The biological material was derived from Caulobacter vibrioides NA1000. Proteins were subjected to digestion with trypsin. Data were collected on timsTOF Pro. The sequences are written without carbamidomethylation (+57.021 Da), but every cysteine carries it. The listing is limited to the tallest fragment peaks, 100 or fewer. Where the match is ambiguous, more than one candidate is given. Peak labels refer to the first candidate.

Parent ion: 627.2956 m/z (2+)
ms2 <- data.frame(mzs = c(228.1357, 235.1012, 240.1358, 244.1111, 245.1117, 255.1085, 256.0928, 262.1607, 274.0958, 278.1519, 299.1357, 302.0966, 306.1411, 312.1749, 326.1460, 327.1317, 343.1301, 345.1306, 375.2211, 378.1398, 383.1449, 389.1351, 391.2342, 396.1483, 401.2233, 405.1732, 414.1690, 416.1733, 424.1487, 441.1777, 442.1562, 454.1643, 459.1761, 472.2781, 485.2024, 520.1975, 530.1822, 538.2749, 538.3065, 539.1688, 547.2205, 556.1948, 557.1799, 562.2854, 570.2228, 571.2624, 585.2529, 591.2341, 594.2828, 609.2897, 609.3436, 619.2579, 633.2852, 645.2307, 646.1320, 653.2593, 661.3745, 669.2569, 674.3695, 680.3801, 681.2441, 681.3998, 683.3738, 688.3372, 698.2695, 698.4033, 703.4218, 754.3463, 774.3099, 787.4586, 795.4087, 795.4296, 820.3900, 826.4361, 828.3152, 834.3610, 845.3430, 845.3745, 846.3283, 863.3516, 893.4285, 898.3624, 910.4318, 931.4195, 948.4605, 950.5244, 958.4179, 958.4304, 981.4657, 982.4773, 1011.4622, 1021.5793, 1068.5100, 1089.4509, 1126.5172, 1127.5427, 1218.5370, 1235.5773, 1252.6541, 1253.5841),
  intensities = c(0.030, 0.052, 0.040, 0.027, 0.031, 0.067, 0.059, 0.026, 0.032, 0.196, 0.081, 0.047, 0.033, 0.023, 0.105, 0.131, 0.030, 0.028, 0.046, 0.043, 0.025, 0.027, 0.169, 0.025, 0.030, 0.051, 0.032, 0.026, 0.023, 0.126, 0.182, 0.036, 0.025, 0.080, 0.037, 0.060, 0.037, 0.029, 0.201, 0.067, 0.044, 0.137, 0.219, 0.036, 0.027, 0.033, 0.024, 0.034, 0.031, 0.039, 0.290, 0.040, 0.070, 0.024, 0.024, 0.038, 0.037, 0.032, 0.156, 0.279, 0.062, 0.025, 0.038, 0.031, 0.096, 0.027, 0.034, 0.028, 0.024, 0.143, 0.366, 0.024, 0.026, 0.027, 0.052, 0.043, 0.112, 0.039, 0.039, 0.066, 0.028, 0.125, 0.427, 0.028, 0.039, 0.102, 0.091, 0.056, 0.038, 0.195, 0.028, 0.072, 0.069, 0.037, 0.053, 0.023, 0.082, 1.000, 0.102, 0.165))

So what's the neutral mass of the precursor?
1252.577 Da, found by subtracting 1.00728 from the m/z and multiplying the difference by 2.

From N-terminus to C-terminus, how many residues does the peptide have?
Length: 12 residues.

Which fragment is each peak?
278.1519  y2
391.2342  y3
538.3065  y4
609.3436  y5
680.3801  y6
795.4087  y7
910.4318  y8
981.4657  y9
1068.5100  y10
459.1761  b5
863.3516  b9
255.1085  b3-H2O
256.0928  b3-NH3
326.1460  b4-H2O
327.1317  b4-NH3
441.1777  b5-H2O
442.1562  b5-NH3
556.1948  b6-H2O
557.1799  b6-NH3
698.2695  b8-H2O
845.3430  b9-H2O
846.3283  b9-NH3
958.4304  b10-H2O
1089.4509  b11-H2O
1253.5841  prec
302.0966  int ADD
405.1732  int DAAF

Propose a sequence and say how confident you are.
{"QGSADDAAFIMK": "99%"}

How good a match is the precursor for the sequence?
By calculation the m/z is 627.2952, which means an error of +0.7 ppm.

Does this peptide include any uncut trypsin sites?
Missed cleavages: none.